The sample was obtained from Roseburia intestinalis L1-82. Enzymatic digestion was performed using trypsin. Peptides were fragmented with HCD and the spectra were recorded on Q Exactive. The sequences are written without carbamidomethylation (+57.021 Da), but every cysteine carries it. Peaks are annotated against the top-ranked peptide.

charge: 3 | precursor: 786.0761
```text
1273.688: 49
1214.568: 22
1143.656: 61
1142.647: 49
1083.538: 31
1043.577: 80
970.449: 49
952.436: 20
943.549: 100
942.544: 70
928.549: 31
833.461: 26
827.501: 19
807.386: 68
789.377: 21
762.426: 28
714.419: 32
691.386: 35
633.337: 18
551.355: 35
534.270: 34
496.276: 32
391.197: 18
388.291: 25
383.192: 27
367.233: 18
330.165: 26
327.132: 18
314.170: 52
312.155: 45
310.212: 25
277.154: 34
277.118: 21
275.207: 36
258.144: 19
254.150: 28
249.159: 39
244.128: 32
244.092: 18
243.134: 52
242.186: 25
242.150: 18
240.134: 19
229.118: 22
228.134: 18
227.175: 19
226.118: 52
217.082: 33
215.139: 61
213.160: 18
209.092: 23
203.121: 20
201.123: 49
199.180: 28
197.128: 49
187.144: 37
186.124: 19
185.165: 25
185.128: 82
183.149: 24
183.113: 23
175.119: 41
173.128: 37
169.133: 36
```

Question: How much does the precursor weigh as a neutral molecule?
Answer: In daltons, 2355.206, from (m/z − 1.00728) × 3.

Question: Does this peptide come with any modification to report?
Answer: The answer is no.

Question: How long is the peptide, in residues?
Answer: A total of 19 residues.

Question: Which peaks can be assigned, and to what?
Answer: y2 +KK (275.207), y3 +L (388.291), y4 +Y (551.355), y5 +Y (714.419), y6 +L (827.501), y7 +T (928.549), y8 +D (1043.577), y9 +V (1142.647), y10 +M (1273.688), b2 +DK (244.128), b3 +F (391.197), b7 (807.386), b8 +Y (970.449), b9 +I (1083.538), b10 +M (1214.568), b2-18 (226.118), b7-18 (789.377), b8-18 (952.436), int(DTL-18) (312.155), int(DTL) (330.165), y9 M+1 (1143.656)

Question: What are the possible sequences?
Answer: DKFESSIYIMVDTLYYLKK (99%)

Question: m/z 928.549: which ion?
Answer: The signal at m/z 928.549 corresponds to y7, namely the last 7 residues (TLYYLKK), charge 1+.

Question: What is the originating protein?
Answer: DegV domain-containing protein (RIL182_01630, C7G7Z9), residues 149 to 167.

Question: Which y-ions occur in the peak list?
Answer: y2, y3, y4, y5, y6, y7, y8, y9 and y10.

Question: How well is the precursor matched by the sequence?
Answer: m/z (calc) = 786.0764; error = -0.3 ppm.